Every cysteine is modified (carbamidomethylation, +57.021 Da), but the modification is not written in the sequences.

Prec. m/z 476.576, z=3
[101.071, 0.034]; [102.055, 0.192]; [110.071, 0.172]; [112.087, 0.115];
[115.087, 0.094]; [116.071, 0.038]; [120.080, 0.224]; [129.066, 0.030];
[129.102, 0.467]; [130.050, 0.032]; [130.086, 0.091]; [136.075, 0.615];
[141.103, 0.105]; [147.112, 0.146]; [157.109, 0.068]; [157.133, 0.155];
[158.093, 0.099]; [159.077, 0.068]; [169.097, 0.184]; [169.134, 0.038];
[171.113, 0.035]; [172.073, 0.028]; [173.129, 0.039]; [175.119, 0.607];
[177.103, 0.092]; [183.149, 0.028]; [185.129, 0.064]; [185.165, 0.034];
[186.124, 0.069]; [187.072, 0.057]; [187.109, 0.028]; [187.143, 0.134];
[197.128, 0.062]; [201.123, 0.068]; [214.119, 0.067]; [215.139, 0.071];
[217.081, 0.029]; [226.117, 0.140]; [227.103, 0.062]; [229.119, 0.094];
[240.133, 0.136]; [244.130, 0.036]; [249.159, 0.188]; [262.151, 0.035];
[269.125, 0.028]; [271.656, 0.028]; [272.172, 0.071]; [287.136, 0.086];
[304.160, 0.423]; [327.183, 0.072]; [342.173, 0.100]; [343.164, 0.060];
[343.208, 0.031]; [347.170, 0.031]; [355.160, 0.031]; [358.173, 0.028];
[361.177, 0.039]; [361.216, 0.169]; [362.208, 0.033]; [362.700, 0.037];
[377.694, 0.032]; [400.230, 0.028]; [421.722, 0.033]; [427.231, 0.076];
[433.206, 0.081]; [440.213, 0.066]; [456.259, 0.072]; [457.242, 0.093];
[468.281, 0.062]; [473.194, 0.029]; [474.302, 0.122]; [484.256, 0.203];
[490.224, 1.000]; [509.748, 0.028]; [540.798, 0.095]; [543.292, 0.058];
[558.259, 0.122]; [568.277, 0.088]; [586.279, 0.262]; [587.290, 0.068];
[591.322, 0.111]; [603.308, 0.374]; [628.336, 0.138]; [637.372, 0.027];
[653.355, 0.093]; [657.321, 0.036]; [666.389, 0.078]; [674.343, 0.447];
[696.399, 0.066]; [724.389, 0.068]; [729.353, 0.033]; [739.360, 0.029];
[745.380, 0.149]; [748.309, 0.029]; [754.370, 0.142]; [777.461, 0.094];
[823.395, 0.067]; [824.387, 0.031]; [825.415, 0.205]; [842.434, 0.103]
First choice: DKNVEPAALGEER
Conf.: 95%
Modified residues: none | Calculated monoisotopic mass: 1426.7052 Da | Backbone bonds with an ion: 11 of 12 | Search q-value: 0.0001 | Protein: Putative thioredoxin (TGGT1_216510, S7W0R1) | Species: Toxoplasma gondii | Precursor neutral mass: 1426.706 Da | Order not shown by the fragments: D1-K2
Fragment ions: 102.055 = E immonium, 112.087 = R-17 immonium, 141.103 = int(PA-28), 157.109 = y1-18, 157.133 = int(AL-28), 158.093 = y1-17, 159.077 = int(GE-28), 169.097 = int(PA), 171.113 = int(LG), 175.119 = y1, 185.129 = int(AL), 186.124 = int(NV-28), 187.072 = int(GE), 201.123 = int(VE-28), 214.119 = int(NV), 226.117 = b2-18, 227.103 = b2-17, 229.119 = int(VE), 240.133 = int(PAA), 244.130 = b2, 287.136 = y2-17, 304.160 = y2, 342.173 = b6^2+, 358.173 = b3, 377.694 = b7^2+, 421.722 = y8^2+, 433.206 = y3, 440.213 = b4-17, 457.242 = b4, 473.194 = y4-17, 490.224 = y4, 568.277 = b5-18, 586.279 = b5, 603.308 = y5, 657.321 = y6-17, 674.343 = y6, 745.380 = y7, 754.370 = b7, 825.415 = b8, 842.434 = y8

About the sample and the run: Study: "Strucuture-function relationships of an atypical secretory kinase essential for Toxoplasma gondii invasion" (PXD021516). Sampled organism(s): Toxoplasma gondii GT1. Toxoplasma gondii tachyzoites with the rhoptry kinase RON13 knocked down were compared with parental parasites. RON4 was immunoprecipitated and analysed by mass spectrometry to study the RON complex. The study aims to show how RON13 affects phosphorylation and invasion. Protease: trypsin. Spectra from Q Exactive Plus.